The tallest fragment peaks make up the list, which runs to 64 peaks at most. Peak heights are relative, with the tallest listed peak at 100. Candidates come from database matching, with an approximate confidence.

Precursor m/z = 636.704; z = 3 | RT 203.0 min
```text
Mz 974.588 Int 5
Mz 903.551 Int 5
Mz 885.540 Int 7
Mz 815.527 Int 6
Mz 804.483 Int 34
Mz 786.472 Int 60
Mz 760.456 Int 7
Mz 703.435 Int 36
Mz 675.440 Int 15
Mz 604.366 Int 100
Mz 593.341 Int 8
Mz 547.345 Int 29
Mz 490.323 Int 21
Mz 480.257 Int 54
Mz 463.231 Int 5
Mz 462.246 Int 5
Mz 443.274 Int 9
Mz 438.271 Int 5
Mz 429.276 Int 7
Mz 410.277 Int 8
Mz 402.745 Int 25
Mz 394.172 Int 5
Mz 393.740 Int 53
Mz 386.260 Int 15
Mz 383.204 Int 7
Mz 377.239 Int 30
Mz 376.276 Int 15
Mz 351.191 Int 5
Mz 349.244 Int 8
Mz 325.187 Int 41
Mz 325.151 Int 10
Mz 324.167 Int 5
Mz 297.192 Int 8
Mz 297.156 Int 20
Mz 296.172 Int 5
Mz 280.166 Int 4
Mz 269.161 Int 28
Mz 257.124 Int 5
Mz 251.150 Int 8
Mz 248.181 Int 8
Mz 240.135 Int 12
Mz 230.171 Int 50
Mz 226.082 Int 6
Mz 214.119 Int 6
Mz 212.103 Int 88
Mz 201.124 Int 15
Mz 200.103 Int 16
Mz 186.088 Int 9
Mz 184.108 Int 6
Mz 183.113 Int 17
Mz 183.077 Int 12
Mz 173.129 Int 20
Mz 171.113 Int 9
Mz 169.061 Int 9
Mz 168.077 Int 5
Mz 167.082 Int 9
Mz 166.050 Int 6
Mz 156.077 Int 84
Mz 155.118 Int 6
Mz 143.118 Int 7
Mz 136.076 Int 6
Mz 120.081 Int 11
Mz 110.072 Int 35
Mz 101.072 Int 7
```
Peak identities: y1 = 156.077 | y2 = 269.161 | y3 = 383.204 | y4 = 480.257 | y5 = 593.341 | b1 = 377.239 | b2 = 490.323 | b3 = 547.345 | b4 = 604.366 | b5 = 703.435 | b6 = 804.483 | b7 = 903.551 | b8 = 974.588 | y2-H2O = 251.150 | y4-H2O = 462.246 | y4-NH3 = 463.231 | b6-H2O = 786.472 | b7-H2O = 885.540 | a1 = 349.244 | a5 = 675.440 | int LG-CO = 143.118 | int LG = 171.113 | int VT-CO = 173.129 | int VT-H2O = 183.113 | int PN-CO = 184.108 | int QG = 186.088 | int AQ = 200.103 | int VT = 201.124 | int PN = 212.103 | int GGV = 214.119 | int AQG = 257.124 | int LPN = 325.187 | int LPNI = 438.271 | Q immonium = 101.072 | H immonium = 110.072 | F immonium = 120.081 | whole tag = 230.171
Proposed sequence: [+229.1629]-FLGGVTVAQGGVLPNIH (confident, 99%)
Mods: a TMT 6/10/11-plex tag on the N-terminus | Formula: C85[13C]4H143N22[15N]O23 | Calculated mass: 1907.0832 Da | Explained intensity: 76% | Precursor neutral mass: 1907.090 Da

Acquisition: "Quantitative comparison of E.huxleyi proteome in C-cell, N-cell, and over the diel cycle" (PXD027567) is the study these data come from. The sample was prepared from Emiliania huxleyi. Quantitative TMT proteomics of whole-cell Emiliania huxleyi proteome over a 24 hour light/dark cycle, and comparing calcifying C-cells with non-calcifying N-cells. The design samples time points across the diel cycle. Peptides were produced with trypsin as the protease. The fragmentation method was HCD, and the measurements were made on Q Exactive HF.